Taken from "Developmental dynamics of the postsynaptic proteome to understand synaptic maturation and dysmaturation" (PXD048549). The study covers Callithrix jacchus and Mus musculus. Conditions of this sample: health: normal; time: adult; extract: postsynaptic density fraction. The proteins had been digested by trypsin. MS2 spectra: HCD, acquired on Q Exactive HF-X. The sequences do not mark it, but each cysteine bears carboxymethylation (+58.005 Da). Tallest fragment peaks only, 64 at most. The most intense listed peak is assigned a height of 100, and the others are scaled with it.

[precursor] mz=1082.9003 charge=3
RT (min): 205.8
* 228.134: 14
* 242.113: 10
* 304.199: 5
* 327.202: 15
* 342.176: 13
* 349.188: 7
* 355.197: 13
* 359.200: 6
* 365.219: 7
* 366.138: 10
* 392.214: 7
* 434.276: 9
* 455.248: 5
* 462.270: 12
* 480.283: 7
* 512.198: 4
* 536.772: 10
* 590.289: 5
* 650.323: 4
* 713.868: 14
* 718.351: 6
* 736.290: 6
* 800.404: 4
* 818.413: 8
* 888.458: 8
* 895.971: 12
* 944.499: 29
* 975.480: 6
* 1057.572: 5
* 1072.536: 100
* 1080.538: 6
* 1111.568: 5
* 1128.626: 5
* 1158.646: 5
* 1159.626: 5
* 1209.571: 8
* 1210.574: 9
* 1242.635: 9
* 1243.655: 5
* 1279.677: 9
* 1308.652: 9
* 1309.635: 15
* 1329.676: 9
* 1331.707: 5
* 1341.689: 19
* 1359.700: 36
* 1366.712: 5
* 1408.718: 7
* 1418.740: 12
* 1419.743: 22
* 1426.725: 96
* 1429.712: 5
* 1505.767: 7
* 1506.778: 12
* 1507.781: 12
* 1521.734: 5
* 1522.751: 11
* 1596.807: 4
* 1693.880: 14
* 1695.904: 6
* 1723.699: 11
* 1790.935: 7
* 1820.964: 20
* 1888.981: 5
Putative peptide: LNNLSPAPHLASGSPPPGLPSGLPSGLQSGSPSR
Chance of being right: 0.99
Not ruled out: none
Monoisotopic mass: 3245.6793 Da
Precursor error: -0.1 ppm
Explained intensity: 65%
Protein match: SRC kinase signaling inhibitor 1 (SRCIN1, F7FFT2)
Neutral mass: 3245.679 Da
Fragment assignments: b2 at 228.134 | internal-GSP at 242.113 | b3 at 342.176 | internal-PPPG at 349.188 | internal-GLPS at 355.197 | y3 at 359.200 | internal-PPGL at 365.219 | internal-PPPGL at 462.270 | y11++ at 536.772 | y6 at 590.289 | y15++ at 713.868 | y7 at 718.351 | y9 at 888.458 | y19++ at 895.971 | b9 at 944.499 | y10 at 975.480 | b10 at 1057.572 | y11 at 1072.536 | b11 at 1128.626 | y13 at 1242.635 | y14 at 1329.676 | a14 at 1331.707 | b14-H2O at 1341.689 | b14 at 1359.700 | y15-H2O at 1408.718 | y15 at 1426.725 | y18 at 1693.880 | y19 at 1790.935 | b19 at 1820.964